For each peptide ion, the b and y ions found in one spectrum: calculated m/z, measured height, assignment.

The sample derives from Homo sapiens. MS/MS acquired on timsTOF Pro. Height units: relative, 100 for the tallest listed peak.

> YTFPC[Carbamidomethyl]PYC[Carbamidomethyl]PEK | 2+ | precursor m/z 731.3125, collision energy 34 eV
265.118 100 b2
373.208 74 y3
412.187 63 b3
509.239 7 b4
533.239 80 y4
669.270 39 b5
793.355 54 y6
953.386 39 y7
1050.438 25 y8
1197.507 9 y9

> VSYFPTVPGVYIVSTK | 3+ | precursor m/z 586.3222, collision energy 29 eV
335.193 67 y3
350.171 100 b3
434.261 65 y4
482.279 59 y9(2+)
497.239 65 b4
547.345 73 y5
594.292 90 b5
695.340 31 b6
710.408 28 y6
809.477 56 y7
866.498 60 y8
948.483 57 b9
963.551 36 y9

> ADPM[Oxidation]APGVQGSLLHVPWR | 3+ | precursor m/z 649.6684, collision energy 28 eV
431.159 57 b4
458.251 29 y3
502.197 60 b5
532.804 62 y9(2+)
557.319 55 y4
723.404 87 y13(2+)
758.923 100 y14(2+)

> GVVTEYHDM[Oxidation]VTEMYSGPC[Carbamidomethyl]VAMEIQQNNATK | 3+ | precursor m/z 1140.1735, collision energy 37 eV
433.241 74 y4
547.283 60 y5
675.342 70 y6
802.382 56 y14(2+)
803.401 17 y7
830.893 48 y15(2+)
916.485 49 y8
955.940 97 y17(2+)
1021.461 29 y18(2+)
1136.506 100 y20(2+)

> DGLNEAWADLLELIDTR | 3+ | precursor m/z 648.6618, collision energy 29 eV
391.194 32 y3
504.278 62 y4
529.225 24 b5
600.262 17 b6
617.362 100 y5
672.862 39 y11(2+)
746.404 31 y6
786.342 8 b7
857.379 38 b8
859.488 45 y7
972.406 20 b9
1085.490 16 b10
1327.616 8 b12